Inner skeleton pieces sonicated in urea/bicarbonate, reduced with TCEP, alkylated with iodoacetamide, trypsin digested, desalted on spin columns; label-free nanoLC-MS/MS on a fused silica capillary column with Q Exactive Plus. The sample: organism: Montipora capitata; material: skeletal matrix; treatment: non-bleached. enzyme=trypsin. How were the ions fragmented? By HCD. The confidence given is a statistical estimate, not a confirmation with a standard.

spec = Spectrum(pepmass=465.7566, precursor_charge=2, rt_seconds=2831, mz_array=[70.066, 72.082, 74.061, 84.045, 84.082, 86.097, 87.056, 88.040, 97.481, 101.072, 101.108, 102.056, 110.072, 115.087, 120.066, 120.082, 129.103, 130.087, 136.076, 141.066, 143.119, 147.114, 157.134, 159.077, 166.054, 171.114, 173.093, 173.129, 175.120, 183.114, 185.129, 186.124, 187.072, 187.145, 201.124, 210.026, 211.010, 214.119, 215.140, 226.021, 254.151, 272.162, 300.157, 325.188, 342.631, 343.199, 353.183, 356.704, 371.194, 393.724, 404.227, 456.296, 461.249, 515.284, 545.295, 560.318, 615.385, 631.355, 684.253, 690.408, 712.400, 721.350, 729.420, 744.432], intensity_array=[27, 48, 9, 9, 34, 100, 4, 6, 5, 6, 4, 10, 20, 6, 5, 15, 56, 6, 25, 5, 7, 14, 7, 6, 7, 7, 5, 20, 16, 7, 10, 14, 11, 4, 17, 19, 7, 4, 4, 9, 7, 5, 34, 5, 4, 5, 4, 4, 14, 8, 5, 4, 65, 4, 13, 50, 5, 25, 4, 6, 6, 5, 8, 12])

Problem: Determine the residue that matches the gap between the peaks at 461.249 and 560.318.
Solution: Observed difference: 99.069. Matching residue: valine (V). Residue mass: 99.068.

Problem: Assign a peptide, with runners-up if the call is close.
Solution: ADLAVGAASR (prob. 0.99)

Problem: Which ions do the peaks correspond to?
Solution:
- immonium V, 72.082
- immonium L/I, 86.097
- immonium D, 88.040
- internal AV-CO, 143.119
- internal LA-CO, 157.134
- a_2, 159.077
- internal AV, 171.114
- y_1, 175.120
- internal LA, 185.129
- b_2, 187.072
- a_3, 272.162
- b_3, 300.157
- a_4, 343.199
- b_4-H2O, 353.183
- b_4, 371.194
- y_4, 404.227
- y_5, 461.249
- y_6, 560.318
- y_7, 631.355

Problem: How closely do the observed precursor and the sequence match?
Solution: The error is +6.0 ppm relative to the theoretical m/z of 465.7538.

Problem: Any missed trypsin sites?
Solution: Missed sites: 0.

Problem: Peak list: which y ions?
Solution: y1, y4, y5, y6 and y7.

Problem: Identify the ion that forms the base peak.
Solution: The ion observed at m/z 86.097 is immonium L/I. It represents the immonium ion of leucine or isoleucine.